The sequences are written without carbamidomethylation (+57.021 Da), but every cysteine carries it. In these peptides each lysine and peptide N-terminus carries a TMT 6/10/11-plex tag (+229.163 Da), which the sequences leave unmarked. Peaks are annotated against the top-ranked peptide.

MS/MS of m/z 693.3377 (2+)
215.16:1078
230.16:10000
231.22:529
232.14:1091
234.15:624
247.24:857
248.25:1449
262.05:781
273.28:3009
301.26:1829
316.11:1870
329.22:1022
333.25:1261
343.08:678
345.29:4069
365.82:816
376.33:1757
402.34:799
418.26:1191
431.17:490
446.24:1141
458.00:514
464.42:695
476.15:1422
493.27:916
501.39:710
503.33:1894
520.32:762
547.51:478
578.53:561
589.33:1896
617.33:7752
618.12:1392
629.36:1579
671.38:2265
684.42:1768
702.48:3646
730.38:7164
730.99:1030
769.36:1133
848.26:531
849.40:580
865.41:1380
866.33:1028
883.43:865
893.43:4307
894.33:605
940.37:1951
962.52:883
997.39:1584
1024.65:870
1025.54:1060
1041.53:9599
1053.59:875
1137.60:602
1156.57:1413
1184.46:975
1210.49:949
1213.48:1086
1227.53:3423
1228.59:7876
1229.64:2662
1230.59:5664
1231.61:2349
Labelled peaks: 215.16 y2-NH3; 232.14 y2; 316.11 y3-NH3; 333.25 y3; 345.29 b1; 376.33 y6-H2O(2+); 418.26 a2; 446.24 b2; 476.15 y4-NH3; 493.27 y4; 503.33 b3; 589.33 a4; 617.33 b4; 684.42 p-H2O(2+); 730.38 b5; 769.36 y6; 865.41 y7-H2O; 883.43 y7; 893.43 b6; 894.33 b6 13C; 940.37 y8; 1025.54 a7; 1041.53 y9; 1053.59 b7; 1137.60 b8-NH3
Peptide candidates:
  DTGNLYCTGR [99%]
Modified residues: only the fixed ones | Chemical formula: C54[13C]4H93N16[15N]O20S | Error: +0.0 ppm | Bonds covered: 8 of 9 | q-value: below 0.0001 | Taxon: Mus musculus | Observed mass: 1384.661 Da | Residues whose order the peaks leave open: G9-R10

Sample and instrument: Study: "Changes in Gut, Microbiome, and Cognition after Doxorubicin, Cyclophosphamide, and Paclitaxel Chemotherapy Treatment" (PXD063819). Taxon: Mus musculus. Mice were treated with chemotherapy (doxorubicin, cyclophosphamide and paclitaxel) to relate intestinal inflammation, gut microbiome changes and cognitive changes. Proteins were quantified in one TMT multiplex combining treated and control samples, split into basic-pH super-fractions. Digestion of the proteins employed trypsin. Instrument of acquisition: Orbitrap Eclipse. Low-resolution MS/MS; allow 0.5 m/z on fragment masses.